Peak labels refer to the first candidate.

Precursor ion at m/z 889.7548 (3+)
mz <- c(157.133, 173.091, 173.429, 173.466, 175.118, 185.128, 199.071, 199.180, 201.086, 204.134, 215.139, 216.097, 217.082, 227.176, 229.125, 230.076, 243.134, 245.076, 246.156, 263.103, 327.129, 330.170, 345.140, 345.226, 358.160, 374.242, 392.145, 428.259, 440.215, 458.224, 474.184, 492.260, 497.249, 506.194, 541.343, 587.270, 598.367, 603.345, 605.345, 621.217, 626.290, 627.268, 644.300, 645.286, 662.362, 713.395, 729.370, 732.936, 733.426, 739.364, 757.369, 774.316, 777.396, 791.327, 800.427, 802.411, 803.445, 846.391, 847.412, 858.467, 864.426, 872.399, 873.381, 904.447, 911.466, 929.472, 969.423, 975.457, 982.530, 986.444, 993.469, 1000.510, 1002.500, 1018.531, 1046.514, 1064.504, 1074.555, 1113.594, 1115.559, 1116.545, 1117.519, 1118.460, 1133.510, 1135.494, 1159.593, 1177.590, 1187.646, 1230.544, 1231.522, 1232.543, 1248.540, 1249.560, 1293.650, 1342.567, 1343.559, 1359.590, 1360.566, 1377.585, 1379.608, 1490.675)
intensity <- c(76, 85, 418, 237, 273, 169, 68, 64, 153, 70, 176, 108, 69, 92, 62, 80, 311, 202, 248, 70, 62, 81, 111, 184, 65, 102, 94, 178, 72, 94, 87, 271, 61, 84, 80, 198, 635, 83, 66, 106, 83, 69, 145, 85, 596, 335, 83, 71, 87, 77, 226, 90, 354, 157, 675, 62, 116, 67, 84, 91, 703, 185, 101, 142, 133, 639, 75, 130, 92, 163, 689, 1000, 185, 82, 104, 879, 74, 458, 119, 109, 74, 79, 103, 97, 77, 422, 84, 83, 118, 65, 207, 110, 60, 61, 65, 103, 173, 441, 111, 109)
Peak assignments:
* 157.133 = LA-CO internal
* 173.091 = AE-CO internal
* 175.118 = y1
* 185.128 = LA internal
* 199.071 = ES-H2O internal
* 199.180 = IL-CO internal
* 201.086 = AE internal
* 215.139 = a2
* 216.097 = SQ internal
* 217.082 = ES internal
* 227.176 = IL internal
* 229.125 = y2-NH3
* 230.076 = DN internal
* 243.134 = b2
* 245.076 = DE internal
* 246.156 = y2
* 263.103 = FD internal
* 327.129 = ESQ-H2O internal
* 330.170 = b3
* 345.140 = ESQ internal
* 345.226 = y3
* 358.160 = DEI internal
* 392.145 = FDE internal
* 428.259 = y4-CH4SO
* 440.215 = b4-H2O
* 458.224 = b4
* 474.184 = ESQE internal
* 492.260 = y4
* 541.343 = y5-CH4SO
* 587.270 = b5
* 598.367 = y6-CH4SO
* 605.345 = y5
* 627.268 = b6-NH3
* 662.362 = y6
* 713.395 = y7-CH4SO
* 739.364 = b7-H2O
* 757.369 = b7
* 777.396 = y7
* 800.427 = y8-CH4SO
* 847.412 = y8-NH3
* 864.426 = y8
* 872.399 = b8
* 929.472 = y9-CH4SO
* 969.423 = b9-NH3
* 975.457 = y9-H2O
* 986.444 = b9
* 993.469 = y9
* 1000.510 = y10-CH4SO
* 1064.504 = y10
* 1113.594 = y11-CH4SO
* 1133.510 = b10
* 1159.593 = y11-H2O
* 1177.590 = y11
* 1230.544 = b11-H2O
* 1231.522 = b11-NH3
* 1248.540 = b11
* 1359.590 = b12-H2O
* 1360.566 = b12-NH3
* 1377.585 = b12
* 1490.675 = b13
Leading candidate: IESQEGLDNFDEILAESDGIM(+15.99)VAR
Reliability: near certain, 99%
PTMs: oxidation on M21
Elemental formula: C112H179N29O44S
Calculated mass: 2666.2381 Da
Error: +1.7 ppm
Explained intensity: 76%
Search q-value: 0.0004
From protein: Pyruvate kinase (pyk, D5RFQ4)
Location: 224-247
Protein's organism: Fusobacterium nucleatum
Precursor neutral mass: 2666.243 Da

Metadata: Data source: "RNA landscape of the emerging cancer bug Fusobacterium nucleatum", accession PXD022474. The origin of the sample is Fusobacterium nucleatum subsp. nucleatum ATCC 23726. enzyme=trypsin. MS/MS on Orbitrap Fusion, fragmentation by HCD.